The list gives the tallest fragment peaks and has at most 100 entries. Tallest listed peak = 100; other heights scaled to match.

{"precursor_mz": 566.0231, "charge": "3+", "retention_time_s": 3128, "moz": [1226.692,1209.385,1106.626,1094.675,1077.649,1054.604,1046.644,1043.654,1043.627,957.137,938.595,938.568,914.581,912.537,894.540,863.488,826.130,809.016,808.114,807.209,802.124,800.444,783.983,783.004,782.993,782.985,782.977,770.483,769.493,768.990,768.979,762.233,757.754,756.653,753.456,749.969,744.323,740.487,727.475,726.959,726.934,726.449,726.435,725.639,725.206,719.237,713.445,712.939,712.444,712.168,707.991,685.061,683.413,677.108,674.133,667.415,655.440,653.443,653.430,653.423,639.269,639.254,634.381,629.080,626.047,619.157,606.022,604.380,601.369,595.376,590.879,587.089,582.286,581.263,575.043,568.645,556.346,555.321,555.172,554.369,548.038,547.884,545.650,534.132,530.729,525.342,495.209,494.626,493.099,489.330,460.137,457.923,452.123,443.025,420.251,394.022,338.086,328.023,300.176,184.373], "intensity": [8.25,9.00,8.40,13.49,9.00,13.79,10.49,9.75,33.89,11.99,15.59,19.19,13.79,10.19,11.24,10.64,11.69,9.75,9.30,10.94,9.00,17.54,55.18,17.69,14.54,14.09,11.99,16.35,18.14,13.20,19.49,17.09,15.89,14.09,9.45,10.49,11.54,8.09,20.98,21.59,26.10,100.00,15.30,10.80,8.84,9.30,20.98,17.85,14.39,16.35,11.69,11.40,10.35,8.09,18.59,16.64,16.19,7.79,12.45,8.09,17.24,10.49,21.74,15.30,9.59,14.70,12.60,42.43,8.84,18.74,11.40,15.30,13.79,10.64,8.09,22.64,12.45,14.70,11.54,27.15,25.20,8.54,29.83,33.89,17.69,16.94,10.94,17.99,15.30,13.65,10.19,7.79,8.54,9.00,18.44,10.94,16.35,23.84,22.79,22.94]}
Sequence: KNIVVVEGVRIPFLL (99%)
Theoretical neutral mass: 1695.0447 Da
Precursor error: +1.6 ppm
Explained intensity: 18%
Cleavages seen: 10 of 14
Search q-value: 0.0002
Protein match: Trifunctional enzyme subunit beta, mitochondrial (Hadhb, Q99JY0)
Location: 53-67
Measured neutral mass: 1695.047 Da
Order not fixed by the main ion series: K1-N2, I3-V5, P12-F13
Peak annotations: y8 = 914.581, y9 = 1043.627, y13^2 = 727.475, b5 = 554.369, b6 = 653.430, b8^2 = 420.251, b9 = 938.568, b10 = 1094.675, b11^2 = 604.380, b13^2 = 726.435, b14^2 = 782.985, b10-17 = 1077.649, b11-18^2 = 595.376, b13^2+i = 726.934

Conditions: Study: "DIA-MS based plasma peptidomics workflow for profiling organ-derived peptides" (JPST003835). Sample organism: Mus musculus. The study builds a DIA-MS peptidomics workflow for mouse plasma, using organ-derived peptides to make empirical spectral libraries. Peptide extracts from plasma and eleven organs were acquired by DDA and DIA, used to build libraries, and then applied to plasma DIA data. Experimental condition: material: liver; extract: endogenous peptide extract. Enzyme field: none; sample not digested. Instrument for these spectra: timsTOF HT.